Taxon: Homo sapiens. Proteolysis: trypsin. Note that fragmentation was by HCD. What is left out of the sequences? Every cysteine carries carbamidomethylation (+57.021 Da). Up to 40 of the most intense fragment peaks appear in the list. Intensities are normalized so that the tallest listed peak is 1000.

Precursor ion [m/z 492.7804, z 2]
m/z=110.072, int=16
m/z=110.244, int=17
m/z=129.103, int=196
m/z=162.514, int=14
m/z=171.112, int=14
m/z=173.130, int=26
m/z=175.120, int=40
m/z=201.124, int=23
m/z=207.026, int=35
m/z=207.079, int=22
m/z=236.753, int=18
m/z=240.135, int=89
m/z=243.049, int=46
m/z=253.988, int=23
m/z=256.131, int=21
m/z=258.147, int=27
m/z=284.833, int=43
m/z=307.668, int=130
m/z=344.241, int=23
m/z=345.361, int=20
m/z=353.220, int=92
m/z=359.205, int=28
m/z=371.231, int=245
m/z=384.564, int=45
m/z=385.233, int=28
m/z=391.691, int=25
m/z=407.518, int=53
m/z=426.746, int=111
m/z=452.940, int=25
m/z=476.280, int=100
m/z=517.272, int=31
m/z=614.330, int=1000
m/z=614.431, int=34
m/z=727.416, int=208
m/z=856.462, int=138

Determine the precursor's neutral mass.
Using (m/z − 1.00728) × 2, the mass is 983.546 Da.

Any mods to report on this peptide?
No modification to report.

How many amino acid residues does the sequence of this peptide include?
9 amino acid residues.

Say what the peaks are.
175.120: y1 +R
359.205: y3 +PS
517.272: y5 +AS
614.330: y6 +P
307.668: y6^2
727.416: y7 +I
856.462: y8 +E
258.147: b2 +KE
371.231: b3 +I
240.135: b2-18
353.220: b3-18
256.131: internal-PAS

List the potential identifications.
{"KEIPASPSR": "99%"}

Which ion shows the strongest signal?
m/z 614.330 is y6: the last 6 residues (PASPSR), charge 1+.

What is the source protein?
G2 and S phase-expressed protein 1 (GTSE1, Q9NYZ3), residues 257 to 265.